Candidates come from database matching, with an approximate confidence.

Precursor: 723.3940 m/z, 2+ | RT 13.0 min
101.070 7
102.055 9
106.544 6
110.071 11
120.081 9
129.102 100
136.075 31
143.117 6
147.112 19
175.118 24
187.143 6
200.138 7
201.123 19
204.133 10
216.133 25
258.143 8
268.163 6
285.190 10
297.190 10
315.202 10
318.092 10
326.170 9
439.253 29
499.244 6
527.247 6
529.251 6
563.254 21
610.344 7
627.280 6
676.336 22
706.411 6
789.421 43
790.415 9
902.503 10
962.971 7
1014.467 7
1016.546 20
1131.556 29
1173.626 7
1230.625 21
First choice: SKVDNILILC(cam)DR
Conf.: 99%
PTMs: carbamidomethylation on C10
Molecular formula: C61H108N18O20S
Calculated mass: 1444.7708 Da
Mass error: +1.8 ppm
Explained intensity: 39%
Bond coverage: 8 of 11
From protein: WD40 repeat-containing protein (DDB_G0293070, Q54CB5)
Position in protein: 557-568
Protein's organism: Dictyostelium discoideum
Observed mass: 1444.773 Da
Order not shown by the fragments: S1-K2, L9-D11
Marked peaks: 175.12 y1, 216.13 b2, 297.19 b3-H2O, 315.20 b3, 527.25 b5-NH3, 563.25 y4, 676.34 y5, 789.42 y6, 902.50 y7, 1016.55 y8, 1131.56 y9, 1230.63 y10

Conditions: Species in the dataset: Dictyostelium discoideum and Salmonella enterica subsp. enterica serovar Typhimurium str. 14028S. Experimental condition: fraction: gel slice 3. Proteolysis: trypsin. Run on Q Exactive, fragmented with HCD.